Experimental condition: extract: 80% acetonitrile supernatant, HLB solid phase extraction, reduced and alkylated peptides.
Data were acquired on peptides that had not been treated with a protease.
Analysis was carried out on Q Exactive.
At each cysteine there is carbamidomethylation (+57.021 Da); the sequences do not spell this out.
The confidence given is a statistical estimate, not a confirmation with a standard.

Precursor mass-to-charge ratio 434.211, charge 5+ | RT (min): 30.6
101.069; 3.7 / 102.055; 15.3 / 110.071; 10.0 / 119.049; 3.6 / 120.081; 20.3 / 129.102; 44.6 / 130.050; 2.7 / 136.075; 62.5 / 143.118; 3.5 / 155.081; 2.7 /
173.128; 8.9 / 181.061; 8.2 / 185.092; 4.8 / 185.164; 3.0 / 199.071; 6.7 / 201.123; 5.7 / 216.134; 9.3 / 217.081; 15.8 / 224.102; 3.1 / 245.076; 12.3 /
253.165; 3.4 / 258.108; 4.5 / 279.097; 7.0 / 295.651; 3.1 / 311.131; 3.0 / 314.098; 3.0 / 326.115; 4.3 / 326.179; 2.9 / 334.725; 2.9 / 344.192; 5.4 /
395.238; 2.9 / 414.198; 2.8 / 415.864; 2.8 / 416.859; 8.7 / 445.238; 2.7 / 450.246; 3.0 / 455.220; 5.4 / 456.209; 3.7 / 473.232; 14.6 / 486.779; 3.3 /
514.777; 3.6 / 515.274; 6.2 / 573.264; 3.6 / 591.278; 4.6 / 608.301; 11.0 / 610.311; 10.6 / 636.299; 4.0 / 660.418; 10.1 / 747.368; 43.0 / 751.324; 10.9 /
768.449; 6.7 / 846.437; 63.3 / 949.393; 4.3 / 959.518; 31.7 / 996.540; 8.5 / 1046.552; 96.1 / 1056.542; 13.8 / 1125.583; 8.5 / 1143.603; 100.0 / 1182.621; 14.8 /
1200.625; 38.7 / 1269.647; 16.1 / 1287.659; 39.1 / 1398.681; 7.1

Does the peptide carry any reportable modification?
No, none.

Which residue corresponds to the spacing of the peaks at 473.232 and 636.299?
Observed 163.067, residue mass 163.063, matched to tyrosine (Y).

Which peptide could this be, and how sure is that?
SKQEYDESGPSIVHRKCF (prob. 98%)

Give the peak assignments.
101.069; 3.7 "Imm-Q" / 102.055; 15.3 "Imm-E" / 110.071; 10.0 "Imm-H" / 119.049; 3.6 "?" / 120.081; 20.3 "Imm-F" / 129.102; 44.6 "?" / 130.050; 2.7 "?" / 136.075; 62.5 "Imm-Y" / 143.118; 3.5 "?" / 155.081; 2.7 "internal GP" /
173.128; 8.9 "internal SI-CO" / 181.061; 8.2 "?" / 185.092; 4.8 "internal PS" / 185.164; 3.0 "?" / 199.071; 6.7 "internal ES-H2O" / 201.123; 5.7 "internal SI" / 216.134; 9.3 "b2" / 217.081; 15.8 "internal ES" / 224.102; 3.1 "?" / 245.076; 12.3 "internal DE" /
253.165; 3.4 "?" / 258.108; 4.5 "internal QE" / 279.097; 7.0 "internal YD" / 295.651; 3.1 "?" / 311.131; 3.0 "?" / 314.098; 3.0 "?" / 326.115; 4.3 "y2" / 326.179; 2.9 "b3-H2O" / 334.725; 2.9 "?" / 344.192; 5.4 "b3" /
395.238; 2.9 "?" / 414.198; 2.8 "?" / 415.864; 2.8 "?" / 416.859; 8.7 "?" / 445.238; 2.7 "a4" / 450.246; 3.0 "?" / 455.220; 5.4 "b4-H2O" / 456.209; 3.7 "b4-NH3" / 473.232; 14.6 "b4" / 486.779; 3.3 "?" /
514.777; 3.6 "y8-H2O²⁺" / 515.274; 6.2 "?" / 573.264; 3.6 "?" / 591.278; 4.6 "?" / 608.301; 11.0 "a5" / 610.311; 10.6 "y4" / 636.299; 4.0 "b5" / 660.418; 10.1 "?" / 747.368; 43.0 "y5" / 751.324; 10.9 "b6" /
768.449; 6.7 "?" / 846.437; 63.3 "y6" / 949.393; 4.3 "b8-H2O" / 959.518; 31.7 "y7" / 996.540; 8.5 "?" / 1046.552; 96.1 "y8" / 1056.542; 13.8 "?" / 1125.583; 8.5 "y9-H2O" / 1143.603; 100.0 "y9" / 1182.621; 14.8 "y10-H2O" /
1200.625; 38.7 "y10" / 1269.647; 16.1 "y11-H2O" / 1287.659; 39.1 "y11" / 1398.681; 7.1 "y12-H2O"

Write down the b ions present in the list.
b2, b3, b4, b5 and b6.

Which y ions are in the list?
y2, y4, y5, y6, y7, y8, y9, y10 and y11.

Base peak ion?
You are looking at y9 at m/z 1143.603, which corresponds to the last 9 residues (PSIVHRKCF), charge 1+.

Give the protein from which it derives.
Actin, cytoplasmic 2 (Actg1, P63260), residues 358 to 375; the same sequence is also encoded elsewhere (other genes: 1).